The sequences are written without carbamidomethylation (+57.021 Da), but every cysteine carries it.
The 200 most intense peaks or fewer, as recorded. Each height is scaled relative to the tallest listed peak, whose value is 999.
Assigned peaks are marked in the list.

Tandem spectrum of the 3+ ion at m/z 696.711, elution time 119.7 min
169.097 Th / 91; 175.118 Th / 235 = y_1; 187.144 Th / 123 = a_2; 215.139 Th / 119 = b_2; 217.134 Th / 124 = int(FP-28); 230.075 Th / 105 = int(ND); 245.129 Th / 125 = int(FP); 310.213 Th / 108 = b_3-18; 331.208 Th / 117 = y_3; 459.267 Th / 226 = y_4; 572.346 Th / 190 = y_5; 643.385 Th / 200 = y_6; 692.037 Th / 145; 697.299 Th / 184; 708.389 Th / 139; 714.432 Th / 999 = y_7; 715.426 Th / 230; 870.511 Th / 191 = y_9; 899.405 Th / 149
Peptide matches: {"LTLAAGFPFANDGVAALQGVR": 0.90}
PTMs: none
Formula: C95H150N26O27
Monoisotopic mass: 2087.1164 Da
Matched intensity: 75%
Cleavages seen: 8 of 20
Source protein: Uncharacterized protein (THAPSDRAFT_4385, B8BZ49)
Precursor neutral mass: 2087.111 Da
Order taken from the database: L1-T2, L3-D12, G13-V14, G19-V20

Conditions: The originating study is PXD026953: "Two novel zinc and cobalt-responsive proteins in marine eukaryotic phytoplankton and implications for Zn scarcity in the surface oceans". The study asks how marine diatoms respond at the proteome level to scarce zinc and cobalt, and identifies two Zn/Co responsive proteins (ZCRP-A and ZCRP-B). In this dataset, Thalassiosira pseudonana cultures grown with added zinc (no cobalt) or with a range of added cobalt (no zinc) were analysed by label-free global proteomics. Proteins were digested with trypsin. Analysis was carried out on Q Exactive.